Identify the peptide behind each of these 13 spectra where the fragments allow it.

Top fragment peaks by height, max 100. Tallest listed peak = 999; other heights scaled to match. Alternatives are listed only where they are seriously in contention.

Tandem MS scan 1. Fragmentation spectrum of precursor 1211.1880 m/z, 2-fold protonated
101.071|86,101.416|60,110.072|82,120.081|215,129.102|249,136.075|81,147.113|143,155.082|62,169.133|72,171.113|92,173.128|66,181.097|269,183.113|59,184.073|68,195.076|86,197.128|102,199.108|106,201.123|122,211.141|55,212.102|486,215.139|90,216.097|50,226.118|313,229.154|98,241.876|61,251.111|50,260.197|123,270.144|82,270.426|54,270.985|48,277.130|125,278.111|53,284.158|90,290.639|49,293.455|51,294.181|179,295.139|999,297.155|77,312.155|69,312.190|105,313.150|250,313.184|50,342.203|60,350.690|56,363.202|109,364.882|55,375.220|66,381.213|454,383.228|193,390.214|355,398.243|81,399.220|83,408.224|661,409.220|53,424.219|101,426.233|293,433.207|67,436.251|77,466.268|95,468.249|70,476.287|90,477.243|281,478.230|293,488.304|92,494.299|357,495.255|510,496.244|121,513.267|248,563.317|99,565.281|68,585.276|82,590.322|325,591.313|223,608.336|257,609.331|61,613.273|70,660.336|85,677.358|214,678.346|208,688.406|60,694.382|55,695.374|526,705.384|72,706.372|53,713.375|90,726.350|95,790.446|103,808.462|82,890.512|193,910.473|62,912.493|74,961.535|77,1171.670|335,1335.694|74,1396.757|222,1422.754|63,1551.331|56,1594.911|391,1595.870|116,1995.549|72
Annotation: 147.113 y1 +K, 260.197 y2 +I, 375.220 y3 +D, 488.304 y4 +L, 890.512 y8, 1171.670 y11 +PLA, 1594.911 y15, 212.102 b2 +NP, 313.150 b3 +T, 426.233 b4 +L, 513.267 b5 +S, 713.375 b7 +LS, 129.102 y1-H2O, 195.076 b2-NH3, 295.139 b3-H2O, 408.224 b4-H2O, 495.255 b5-H2O, 496.244 b5-NH3, 608.336 b6-H2O, 609.331 b6-NH3, 695.374 b7-H2O, 808.462 b8-H2O, 294.181 internal PTL-H2O, 312.190 internal PTL, 342.203 internal ILD, 383.228 internal PLAT, 399.220 internal PTLS, 424.219 internal PTPQ, 436.251 internal PQPL, 101.071 imm Q
Candidate: NPTLSLSLPTPQPLATTSILDIK picked at isotope +1
Probability: 0.99
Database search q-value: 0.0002; Source protein: Ubiquitin-like domain-containing protein (NCU01585, Q7RXG4)

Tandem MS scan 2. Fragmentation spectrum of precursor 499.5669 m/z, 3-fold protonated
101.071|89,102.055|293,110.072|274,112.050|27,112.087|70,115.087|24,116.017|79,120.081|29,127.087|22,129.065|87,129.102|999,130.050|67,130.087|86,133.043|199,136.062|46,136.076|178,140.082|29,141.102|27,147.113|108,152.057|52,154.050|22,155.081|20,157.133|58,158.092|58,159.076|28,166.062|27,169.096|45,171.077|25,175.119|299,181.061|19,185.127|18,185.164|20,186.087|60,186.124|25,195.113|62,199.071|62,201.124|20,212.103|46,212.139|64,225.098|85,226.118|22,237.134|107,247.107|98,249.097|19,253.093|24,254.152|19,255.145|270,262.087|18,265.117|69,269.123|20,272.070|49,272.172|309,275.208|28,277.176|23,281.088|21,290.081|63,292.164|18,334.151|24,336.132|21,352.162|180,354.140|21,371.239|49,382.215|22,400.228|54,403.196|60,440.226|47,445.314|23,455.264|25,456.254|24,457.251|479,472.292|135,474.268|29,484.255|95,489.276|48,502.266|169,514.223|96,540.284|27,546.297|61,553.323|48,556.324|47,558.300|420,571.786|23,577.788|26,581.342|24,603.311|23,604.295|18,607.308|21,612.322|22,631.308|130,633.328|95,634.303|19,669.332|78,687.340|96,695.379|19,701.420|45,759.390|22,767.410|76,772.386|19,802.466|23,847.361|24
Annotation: 175.119 y1 +R, 272.172 y2 +P, 400.228 y3 +Q, 457.251 y4 +G, 558.300 y5 +T, 687.340 y6 +E, 847.361 y7 +C[Carbamidomethyl], 158.092 y1-NH3, 255.145 y2-NH3, 440.226 y4-NH3, 540.284 y5-H2O, 669.332 y6-H2O, 403.196 b3-H2O, 502.266 b4-H2O, 631.308 b5-H2O, 102.055 a1, 265.117 a2, 101.071 imm Q, 112.087 imm R-NH3, 133.043 imm C(cam), 136.076 imm Y
Candidate: EYKVEC[Carbamidomethyl]ETGQPR picked at isotope +1
Probability: 0.99
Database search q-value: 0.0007; Source protein: Elongation factor G, mitochondrial (mef1, Q7SH14)

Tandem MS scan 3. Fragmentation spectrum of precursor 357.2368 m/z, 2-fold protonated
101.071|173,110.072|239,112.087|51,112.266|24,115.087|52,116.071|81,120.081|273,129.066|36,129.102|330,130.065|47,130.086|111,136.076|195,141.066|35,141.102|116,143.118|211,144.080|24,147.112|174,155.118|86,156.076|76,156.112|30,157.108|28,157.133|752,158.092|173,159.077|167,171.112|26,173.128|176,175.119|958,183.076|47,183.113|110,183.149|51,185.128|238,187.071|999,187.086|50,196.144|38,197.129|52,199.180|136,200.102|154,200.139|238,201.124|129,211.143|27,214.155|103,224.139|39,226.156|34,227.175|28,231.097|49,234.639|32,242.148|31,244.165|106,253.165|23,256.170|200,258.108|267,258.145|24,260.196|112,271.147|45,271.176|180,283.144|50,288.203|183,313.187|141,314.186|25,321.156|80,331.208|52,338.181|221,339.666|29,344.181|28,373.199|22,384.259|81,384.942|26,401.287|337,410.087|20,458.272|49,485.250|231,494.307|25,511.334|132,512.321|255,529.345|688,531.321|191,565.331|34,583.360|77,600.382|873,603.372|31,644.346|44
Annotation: none made
Candidate: none found

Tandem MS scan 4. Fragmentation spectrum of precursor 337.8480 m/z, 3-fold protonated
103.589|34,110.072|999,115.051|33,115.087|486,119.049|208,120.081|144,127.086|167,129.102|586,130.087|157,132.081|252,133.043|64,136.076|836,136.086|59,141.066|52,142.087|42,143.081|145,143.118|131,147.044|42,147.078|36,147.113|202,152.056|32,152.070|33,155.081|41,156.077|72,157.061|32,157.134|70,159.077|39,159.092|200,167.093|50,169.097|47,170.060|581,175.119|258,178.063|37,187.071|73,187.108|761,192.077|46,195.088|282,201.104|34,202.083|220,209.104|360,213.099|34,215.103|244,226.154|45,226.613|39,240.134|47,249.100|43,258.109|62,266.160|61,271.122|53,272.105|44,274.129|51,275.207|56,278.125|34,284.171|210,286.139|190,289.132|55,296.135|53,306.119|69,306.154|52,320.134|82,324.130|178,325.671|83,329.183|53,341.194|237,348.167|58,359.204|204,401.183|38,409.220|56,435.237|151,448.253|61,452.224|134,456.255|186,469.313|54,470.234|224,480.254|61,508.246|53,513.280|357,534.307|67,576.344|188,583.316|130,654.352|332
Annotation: 147.113 y1 +K, 284.171 y2 +H, 341.194 y3 +G, 470.234 y4 +E, 583.316 y5 +I, 654.352 y6 +A, 143.081 b2 +AA, 258.109 b3 +D, 129.102 y1-H2O, 130.087 y1-NH3, 266.160 y2-H2O, 452.224 y4-H2O, 226.613 y4-H2O(2+), 115.087 a2, 286.139 internal ADV, 306.119 internal EGH-H2O, 324.130 internal EGH, 110.072 imm H
Candidate: AADVAIEGHK picked at isotope +1
Probability: 0.99
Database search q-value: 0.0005; Source protein: Small ribosomal subunit protein uS7m (rsm7, Q7S6M9)

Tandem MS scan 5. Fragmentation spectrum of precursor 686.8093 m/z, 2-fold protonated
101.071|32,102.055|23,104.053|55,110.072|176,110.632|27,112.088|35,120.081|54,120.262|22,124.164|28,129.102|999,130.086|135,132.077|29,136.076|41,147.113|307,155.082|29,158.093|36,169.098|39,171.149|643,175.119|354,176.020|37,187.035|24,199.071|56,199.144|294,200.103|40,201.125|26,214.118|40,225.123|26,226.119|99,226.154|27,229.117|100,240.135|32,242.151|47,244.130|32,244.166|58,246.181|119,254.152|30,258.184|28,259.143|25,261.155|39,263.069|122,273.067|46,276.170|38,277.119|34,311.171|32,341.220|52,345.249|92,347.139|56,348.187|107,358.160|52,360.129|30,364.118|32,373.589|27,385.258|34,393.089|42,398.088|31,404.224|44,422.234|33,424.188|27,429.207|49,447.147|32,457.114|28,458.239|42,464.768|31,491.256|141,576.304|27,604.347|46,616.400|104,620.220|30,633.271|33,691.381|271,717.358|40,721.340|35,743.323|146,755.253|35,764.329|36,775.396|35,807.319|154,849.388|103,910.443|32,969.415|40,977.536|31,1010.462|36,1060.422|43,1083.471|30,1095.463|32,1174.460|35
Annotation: 147.113 y1 +K, 261.155 y2 +N, 348.187 y3 +S, 721.340 y6 +NMQ, 1095.463 y9 +EMN, 276.170 b2 +KF, 764.329 b6, 129.102 y1-H2O, 130.086 y1-NH3, 244.130 y2-NH3, 458.239 y4-H2O, 259.143 b2-NH3, 633.271 b5-NH3, 101.071 imm Q, 102.055 imm E, 104.053 imm M, 120.081 imm F
Candidate: KFEMNNMQSNK picked at isotope +2
Probability: 0.60
Lower-ranked matches: KFEMN[Deamidated]NMQSNK picked at isotope +1 (0.10)

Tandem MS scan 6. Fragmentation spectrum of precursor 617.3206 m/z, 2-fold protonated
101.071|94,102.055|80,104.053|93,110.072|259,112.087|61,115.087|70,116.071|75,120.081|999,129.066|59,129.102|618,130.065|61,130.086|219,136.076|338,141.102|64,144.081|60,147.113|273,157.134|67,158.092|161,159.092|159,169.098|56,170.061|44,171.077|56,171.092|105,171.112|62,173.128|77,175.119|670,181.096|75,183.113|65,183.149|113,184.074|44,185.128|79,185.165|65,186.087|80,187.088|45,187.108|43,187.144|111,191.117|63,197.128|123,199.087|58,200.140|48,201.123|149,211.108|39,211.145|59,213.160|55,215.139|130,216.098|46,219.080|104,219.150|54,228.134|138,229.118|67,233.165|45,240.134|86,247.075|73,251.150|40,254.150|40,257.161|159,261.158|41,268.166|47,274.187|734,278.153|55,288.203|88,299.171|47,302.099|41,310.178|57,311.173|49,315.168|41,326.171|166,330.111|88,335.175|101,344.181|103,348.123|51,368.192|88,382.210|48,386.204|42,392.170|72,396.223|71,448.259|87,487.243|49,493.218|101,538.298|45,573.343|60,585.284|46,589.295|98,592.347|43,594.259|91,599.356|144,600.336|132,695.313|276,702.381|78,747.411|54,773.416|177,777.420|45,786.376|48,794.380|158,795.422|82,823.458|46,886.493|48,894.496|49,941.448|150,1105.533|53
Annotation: 147.113 y1 +K, 278.153 y2 +M, 335.175 y3 +G, 448.259 y4 +L, 747.411 y7 +EGL, 1105.533 y10 +GWD, 786.376 b7, 129.102 y1-H2O, 130.086 y1-NH3, 169.098 b2-NH3, 102.055 imm E, 104.053 imm M, 159.092 imm W
Candidate: KGWDEGLLGMK
Probability: 0.90
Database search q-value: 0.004; Source protein: FK506-binding protein 1A (fkr-2, P20080)

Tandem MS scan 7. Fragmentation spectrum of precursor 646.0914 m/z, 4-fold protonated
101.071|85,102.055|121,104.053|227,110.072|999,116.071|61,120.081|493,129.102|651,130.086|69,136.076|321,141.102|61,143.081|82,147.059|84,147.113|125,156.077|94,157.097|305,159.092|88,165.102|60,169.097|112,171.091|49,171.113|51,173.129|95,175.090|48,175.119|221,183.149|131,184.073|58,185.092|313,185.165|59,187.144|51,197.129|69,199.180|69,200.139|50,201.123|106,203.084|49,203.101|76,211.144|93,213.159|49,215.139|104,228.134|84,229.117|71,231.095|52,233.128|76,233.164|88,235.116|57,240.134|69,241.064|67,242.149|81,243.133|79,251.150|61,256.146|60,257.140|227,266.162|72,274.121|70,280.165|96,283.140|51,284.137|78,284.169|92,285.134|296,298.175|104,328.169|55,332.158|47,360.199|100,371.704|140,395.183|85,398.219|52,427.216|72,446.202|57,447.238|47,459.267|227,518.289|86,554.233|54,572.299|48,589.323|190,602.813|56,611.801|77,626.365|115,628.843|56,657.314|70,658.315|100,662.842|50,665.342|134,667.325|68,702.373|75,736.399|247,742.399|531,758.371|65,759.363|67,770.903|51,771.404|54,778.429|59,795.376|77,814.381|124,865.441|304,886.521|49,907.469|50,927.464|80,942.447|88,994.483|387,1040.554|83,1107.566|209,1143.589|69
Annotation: 175.119 y1 +R, 360.199 y3 +QG, 459.267 y4 +V, 742.399 y6 +PW, 371.704 y6(2+), 1143.589 y10, 572.299 y10(2+), 628.843 y11(2+) +I, 702.373 y12(2+) +F, 770.903 y13(2+) +H, 285.134 b2 +HF, 814.381 b7, 927.464 b8 +L, 1040.554 b9 +L, 662.842 b11(2+) +HF, 395.183 b3-H2O, 257.140 a2, 398.219 internal LHF, 101.071 imm Q, 102.055 imm E, 110.072 imm H, 120.081 imm F, 159.092 imm W, 771.404 y13(2+) 13C
Candidate: HFQSSINLLHFIGSEKPWVQGR picked at isotope +1
Probability: 0.99
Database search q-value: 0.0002; Source protein: Glycogenin (gnn, V5ILS6)

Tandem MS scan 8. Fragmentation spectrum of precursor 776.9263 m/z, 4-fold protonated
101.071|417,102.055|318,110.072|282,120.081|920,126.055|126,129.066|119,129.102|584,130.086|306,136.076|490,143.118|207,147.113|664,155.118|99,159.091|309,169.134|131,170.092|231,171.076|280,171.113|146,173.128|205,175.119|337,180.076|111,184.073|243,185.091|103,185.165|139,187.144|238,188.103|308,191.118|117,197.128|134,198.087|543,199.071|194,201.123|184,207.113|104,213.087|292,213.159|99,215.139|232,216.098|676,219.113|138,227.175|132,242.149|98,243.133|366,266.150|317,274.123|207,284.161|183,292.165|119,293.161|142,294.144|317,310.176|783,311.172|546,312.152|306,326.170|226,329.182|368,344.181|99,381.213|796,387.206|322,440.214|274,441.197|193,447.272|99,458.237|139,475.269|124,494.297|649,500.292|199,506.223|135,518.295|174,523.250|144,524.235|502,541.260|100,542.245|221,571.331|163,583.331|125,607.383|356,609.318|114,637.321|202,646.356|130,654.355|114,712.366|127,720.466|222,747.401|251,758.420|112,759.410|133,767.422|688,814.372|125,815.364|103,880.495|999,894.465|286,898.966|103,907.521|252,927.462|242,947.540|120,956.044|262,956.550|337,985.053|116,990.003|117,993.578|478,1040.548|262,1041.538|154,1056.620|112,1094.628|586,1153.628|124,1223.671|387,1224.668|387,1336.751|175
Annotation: 175.119 y1 +R, 518.295 y4 +TIE, 646.356 y5 +Q, 747.401 y6 +T, 894.465 y7 +F, 907.521 y15(2+), 956.044 y16(2+) +P, 242.149 b2 +QL, 500.292 y4-H2O, 947.540 y16-NH3(2+), 475.269 b4-NH3, 571.331 b5-H2O, 758.420 b7-NH3, 101.071 a1, 102.055 imm E, 110.072 imm H, 120.081 imm F, 956.550 y16(2+) 13C
Candidate: QLLHPVSSADSGPPLRPPFLVFTQTIER picked at isotope +2
Probability: 0.85
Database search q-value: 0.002; Source protein: ATP-dependent RNA helicase rok1 (drh-16, Q7SFC8)

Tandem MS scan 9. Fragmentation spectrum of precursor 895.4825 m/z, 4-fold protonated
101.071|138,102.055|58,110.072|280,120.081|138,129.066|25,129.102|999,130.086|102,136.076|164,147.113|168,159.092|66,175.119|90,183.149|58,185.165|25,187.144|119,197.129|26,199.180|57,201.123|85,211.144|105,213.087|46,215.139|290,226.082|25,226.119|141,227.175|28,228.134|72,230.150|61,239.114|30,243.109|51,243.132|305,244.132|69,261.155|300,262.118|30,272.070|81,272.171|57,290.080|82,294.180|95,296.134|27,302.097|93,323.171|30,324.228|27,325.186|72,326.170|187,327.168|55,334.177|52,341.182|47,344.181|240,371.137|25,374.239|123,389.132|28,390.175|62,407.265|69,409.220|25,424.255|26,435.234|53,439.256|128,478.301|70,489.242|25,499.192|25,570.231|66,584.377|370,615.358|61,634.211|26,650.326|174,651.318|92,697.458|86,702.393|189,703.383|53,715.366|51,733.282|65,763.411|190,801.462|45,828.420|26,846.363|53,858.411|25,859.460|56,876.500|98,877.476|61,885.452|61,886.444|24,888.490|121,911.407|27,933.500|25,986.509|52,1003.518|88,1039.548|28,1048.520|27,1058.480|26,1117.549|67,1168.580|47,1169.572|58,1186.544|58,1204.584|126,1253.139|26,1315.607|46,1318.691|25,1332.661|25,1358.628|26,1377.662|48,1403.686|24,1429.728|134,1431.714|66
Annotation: 147.113 y1 +K, 294.180 y2 +F, 407.265 y3 +L, 478.301 y4 +A, 615.358 y5 +H, 702.393 y6 +S, 801.462 y7 +V, 888.490 y8 +S, 1003.518 y9 +D, 1117.549 y10 +N, 1204.584 y11 +S, 1332.661 y12 +Q, 1403.686 y13 +A, 243.132 b2 +LE, 344.181 b3 +T, 129.102 y1-H2O, 130.086 y1-NH3, 1315.607 y12-NH3, 326.170 b3-H2O, 439.256 b4-H2O, 828.420 b7-H2O, 1429.728 b27-NH3(2+), 215.139 a2, 296.134 internal SHA, 325.186 internal PQV, 327.168 internal ASPA, 390.175 internal FNQ, 409.220 internal SHAL, 424.255 internal PQVV, 489.242 internal FNQV, 101.071 imm Q, 102.055 imm E, 110.072 imm H, 120.081 imm F
Candidate: LETIFNQVKPQVVIHTASPAAQSNDSVSHALFK picked at isotope +2
Probability: 0.75
Lower-ranked matches: LETIFNQVKPQ[Deamidated]VVIHTASPAAQSNDSVSHALFK picked at isotope +1 (0.10)
Source protein: Sterol-4-alpha-carboxylate 3-dehydrogenase ERG26, decarboxylating (NCU02693, Q7SH36)

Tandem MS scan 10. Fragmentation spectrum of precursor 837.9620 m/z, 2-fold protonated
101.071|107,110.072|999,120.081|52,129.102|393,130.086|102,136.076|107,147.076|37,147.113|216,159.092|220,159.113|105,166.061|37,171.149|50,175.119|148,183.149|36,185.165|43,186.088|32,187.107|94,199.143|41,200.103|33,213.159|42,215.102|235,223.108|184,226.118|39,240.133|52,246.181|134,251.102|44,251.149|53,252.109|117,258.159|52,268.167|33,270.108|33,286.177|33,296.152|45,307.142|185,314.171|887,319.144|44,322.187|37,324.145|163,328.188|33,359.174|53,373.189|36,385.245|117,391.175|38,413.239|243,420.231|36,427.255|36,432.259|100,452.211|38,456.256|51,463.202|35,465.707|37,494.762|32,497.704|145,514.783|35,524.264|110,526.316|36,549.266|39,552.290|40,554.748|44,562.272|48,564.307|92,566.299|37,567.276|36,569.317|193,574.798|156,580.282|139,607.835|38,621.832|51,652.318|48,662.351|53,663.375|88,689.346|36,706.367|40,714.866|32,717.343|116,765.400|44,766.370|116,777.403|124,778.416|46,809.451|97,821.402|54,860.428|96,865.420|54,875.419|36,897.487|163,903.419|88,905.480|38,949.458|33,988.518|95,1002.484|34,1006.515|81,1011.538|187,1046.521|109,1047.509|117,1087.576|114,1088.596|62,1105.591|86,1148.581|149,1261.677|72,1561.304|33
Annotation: 147.113 y1 +K, 246.181 y2 +V, 432.259 y3 +W, 569.317 y4 +H, 897.487 y8, 1011.538 y9 +N, 1148.581 y10 +H, 574.798 y10(2+), 1261.677 y11 +I, 215.102 b2 +VD, 314.171 b3 +V, 413.239 b4 +V, 526.316 b5 +I, 663.375 b6 +H, 905.480 b9 +NGA, 1006.515 b10 +T, 1105.591 b11 +V, 621.832 b12(2+) +H, 714.866 b13(2+) +W, 129.102 y1-H2O, 130.086 y1-NH3, 552.290 y4-NH3, 566.299 y10-NH3(2+), 988.518 b10-H2O, 494.762 b10-H2O(2+), 1087.576 b11-H2O, 706.367 b13-NH3(2+), 187.107 a2, 286.177 a3, 385.245 a4, 171.149 internal VV-CO, 185.165 internal VI-CO, 199.143 internal VV, 213.159 internal VI, 251.149 internal IH, 252.109 internal HN, 296.152 internal HW-CO, 324.145 internal HW, 427.255 internal DVVI, 110.072 imm H, 159.092 imm W
Candidate: VDVVIHNGATVHWVK picked at isotope +1
Probability: 0.99
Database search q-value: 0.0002; Source protein: Alpha-aminoadipate reductase (lys-3, Q1K933)

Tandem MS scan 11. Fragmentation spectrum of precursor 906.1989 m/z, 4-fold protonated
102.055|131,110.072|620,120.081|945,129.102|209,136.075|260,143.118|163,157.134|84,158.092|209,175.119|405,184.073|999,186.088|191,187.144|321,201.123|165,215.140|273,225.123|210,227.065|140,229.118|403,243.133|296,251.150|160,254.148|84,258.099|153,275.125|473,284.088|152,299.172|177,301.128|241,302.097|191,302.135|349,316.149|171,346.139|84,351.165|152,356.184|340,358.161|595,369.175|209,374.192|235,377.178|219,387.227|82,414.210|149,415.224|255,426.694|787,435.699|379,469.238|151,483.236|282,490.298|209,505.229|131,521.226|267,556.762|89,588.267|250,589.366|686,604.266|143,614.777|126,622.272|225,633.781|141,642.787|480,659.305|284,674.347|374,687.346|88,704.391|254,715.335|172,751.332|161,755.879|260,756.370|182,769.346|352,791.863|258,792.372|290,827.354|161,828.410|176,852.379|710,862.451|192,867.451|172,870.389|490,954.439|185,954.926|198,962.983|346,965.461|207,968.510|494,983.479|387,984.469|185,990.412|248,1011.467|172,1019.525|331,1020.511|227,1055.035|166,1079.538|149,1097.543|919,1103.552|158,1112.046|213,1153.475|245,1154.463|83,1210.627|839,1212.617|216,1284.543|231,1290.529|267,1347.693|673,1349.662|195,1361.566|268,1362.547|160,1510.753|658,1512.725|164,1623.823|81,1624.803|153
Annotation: 175.119 y1 +R, 490.298 y4 +TTI, 589.366 y5 +V, 704.391 y6 +D, 867.451 y7 +Y, 968.510 y8 +T, 1097.543 y9 +E, 1210.627 y10 +L, 1347.693 y11 +H, 674.347 y11(2+), 1510.753 y12 +Y, 755.879 y12(2+), 1623.823 y13 +I, 962.983 y16(2+) +SDV, 1019.525 y17(2+) +L, 1055.035 y18(2+) +A, 275.125 b2 +HH, 374.192 b3 +V, 521.226 b4 +M[Oxidation], 622.272 b5 +T, 769.346 b6 +F, 870.389 b7 +T, 435.699 b7(2+), 983.479 b8 +I, 556.762 b9(2+) +E, 642.787 b11(2+) +DG, 791.863 b14(2+) +LNA, 158.092 y1-NH3, 1079.538 y9-H2O, 1103.552 y19-NH3(2+), 356.184 b3-H2O, 604.266 b5-H2O, 751.332 b6-H2O, 852.379 b7-H2O, 426.694 b7-H2O(2+), 965.461 b8-H2O, 483.236 b8-H2O(2+), 633.781 b11-H2O(2+), 186.088 internal NA, 187.144 internal TI-CO, 201.123 internal LS, 215.140 internal TI, 225.123 internal IE-H2O, 243.133 internal IE, 251.150 internal HL, 284.088 internal EDG-H2O, 299.172 internal LNA, 301.128 internal YH, 302.097 internal EDG, 302.135 internal SDV, 316.149 internal LSD, 358.161 internal IED, 414.210 internal IYH, 102.055 imm E, 110.072 imm H, 120.081 imm F, 136.075 imm Y
Candidate: HHVM[Oxidation]TFTIEDGLNALSDVIYHLETYDVTTIR picked at isotope +2
Probability: 0.95
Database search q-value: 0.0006; Source protein: asparagine synthase (glutamine-hydrolyzing) (NCU04303, Q1K728)

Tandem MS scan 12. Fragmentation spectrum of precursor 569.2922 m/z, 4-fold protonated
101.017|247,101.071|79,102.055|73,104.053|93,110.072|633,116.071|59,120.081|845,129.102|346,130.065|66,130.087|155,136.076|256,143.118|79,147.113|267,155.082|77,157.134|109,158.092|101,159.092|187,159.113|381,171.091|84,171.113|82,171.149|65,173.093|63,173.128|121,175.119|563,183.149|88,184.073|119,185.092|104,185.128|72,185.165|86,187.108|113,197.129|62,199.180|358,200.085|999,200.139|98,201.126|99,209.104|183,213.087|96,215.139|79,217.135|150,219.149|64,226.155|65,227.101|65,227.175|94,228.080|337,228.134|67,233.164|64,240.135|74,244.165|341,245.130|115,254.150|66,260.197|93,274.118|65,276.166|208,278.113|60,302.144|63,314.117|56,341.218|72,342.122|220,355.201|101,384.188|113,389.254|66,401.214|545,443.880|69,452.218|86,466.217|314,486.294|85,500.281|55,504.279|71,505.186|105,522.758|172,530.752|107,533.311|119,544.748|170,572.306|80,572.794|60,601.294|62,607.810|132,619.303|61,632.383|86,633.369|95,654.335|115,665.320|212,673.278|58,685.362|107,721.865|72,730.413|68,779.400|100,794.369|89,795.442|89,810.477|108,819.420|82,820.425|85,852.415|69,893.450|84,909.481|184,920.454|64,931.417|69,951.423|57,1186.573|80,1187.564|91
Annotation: 175.119 y1 +R, 401.214 y3 +PE, 500.281 y4 +V, 685.362 y6 +NA, 209.104 b2 +AH, 951.423 b8, 544.748 b9(2+) +H, 601.294 b10(2+) +I, 665.320 b11(2+) +Q, 443.880 b11(3+), 721.865 b12(2+) +L, 852.415 b14(2+) +FN, 158.092 y1-NH3, 384.188 y3-NH3, 101.071 imm Q, 102.055 imm E, 110.072 imm H, 120.081 imm F, 136.076 imm Y
Candidate: AHYDHVLDHIQLFNAVPER
Probability: 0.99
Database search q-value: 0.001; Source protein: 5-methyltetrahydropteroyltriglutamate--homocysteine S-methyltransferase (met-8, Q1K5P6)

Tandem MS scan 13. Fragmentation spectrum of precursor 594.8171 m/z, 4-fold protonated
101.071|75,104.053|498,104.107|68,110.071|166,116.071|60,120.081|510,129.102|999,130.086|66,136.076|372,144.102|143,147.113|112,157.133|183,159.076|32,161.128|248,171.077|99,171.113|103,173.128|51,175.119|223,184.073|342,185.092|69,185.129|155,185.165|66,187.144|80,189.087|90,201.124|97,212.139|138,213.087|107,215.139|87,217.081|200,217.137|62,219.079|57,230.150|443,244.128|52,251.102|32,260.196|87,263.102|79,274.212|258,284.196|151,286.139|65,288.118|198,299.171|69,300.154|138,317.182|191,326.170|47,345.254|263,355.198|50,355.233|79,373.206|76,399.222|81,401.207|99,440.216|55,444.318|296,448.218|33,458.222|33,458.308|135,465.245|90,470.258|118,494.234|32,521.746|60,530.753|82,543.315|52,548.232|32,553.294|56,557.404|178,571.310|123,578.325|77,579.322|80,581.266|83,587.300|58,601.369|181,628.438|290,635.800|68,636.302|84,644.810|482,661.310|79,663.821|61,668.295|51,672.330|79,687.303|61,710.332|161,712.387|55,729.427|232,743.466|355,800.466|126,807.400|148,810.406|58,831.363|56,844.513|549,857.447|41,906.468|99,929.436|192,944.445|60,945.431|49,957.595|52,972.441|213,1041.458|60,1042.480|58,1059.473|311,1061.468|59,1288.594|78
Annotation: none made
Candidate: unknown

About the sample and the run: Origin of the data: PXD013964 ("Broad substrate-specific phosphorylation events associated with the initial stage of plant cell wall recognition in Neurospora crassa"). Species: Neurospora crassa. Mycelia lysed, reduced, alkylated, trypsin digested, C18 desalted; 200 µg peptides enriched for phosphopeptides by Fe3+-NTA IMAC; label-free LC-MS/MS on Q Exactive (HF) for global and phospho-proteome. Experimental condition: strain: FGSC 2489; genotype: wild type; medium: Vogel's salts, pre-grown on 2% sucrose; treatment: glucomannodextrins; dose: 2 mM; time: 2 minute. The proteins had been digested by trypsin.